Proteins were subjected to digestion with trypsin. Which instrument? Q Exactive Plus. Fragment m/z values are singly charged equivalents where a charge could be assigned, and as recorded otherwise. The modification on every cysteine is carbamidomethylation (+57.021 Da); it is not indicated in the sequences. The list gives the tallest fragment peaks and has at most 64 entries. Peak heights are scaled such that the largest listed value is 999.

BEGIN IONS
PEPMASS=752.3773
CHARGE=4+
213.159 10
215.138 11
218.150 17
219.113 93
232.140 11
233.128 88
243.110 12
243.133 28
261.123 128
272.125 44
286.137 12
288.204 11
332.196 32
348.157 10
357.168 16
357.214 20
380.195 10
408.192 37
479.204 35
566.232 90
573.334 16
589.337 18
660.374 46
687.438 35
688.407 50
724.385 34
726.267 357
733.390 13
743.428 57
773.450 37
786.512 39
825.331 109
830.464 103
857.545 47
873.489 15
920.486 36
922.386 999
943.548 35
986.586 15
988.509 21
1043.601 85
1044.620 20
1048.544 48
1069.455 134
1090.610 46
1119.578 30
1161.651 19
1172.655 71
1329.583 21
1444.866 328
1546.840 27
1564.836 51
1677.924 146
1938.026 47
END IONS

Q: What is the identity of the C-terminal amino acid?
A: That is arginine (R).

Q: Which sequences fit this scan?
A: KIAEFVGQDKYVSVLPYFPVCSSCGR
Certainty: near certain

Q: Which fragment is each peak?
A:
m/z 213.159: int. VL
m/z 232.140: y(2)
m/z 233.128: int. PY-CO
m/z 261.123: int. PY
m/z 348.157: int. AEF
m/z 408.192: int. PYF
m/z 479.204: y(4)
m/z 566.232: y(5)
m/z 589.337: b(5)
m/z 688.407: b(6)
m/z 724.385: b(13)-H2O^2
m/z 726.267: y(6)
m/z 733.390: b(13)^2
m/z 825.331: y(7)
m/z 830.464: b(15)-H2O^2
m/z 873.489: b(8)
m/z 922.386: y(8)
m/z 988.509: b(9)
m/z 1069.455: y(9)
m/z 1329.583: y(11)
m/z 1546.840: b(14)-H2O
m/z 1564.836: b(14)
m/z 1677.924: b(15)
m/z 1938.026: b(17)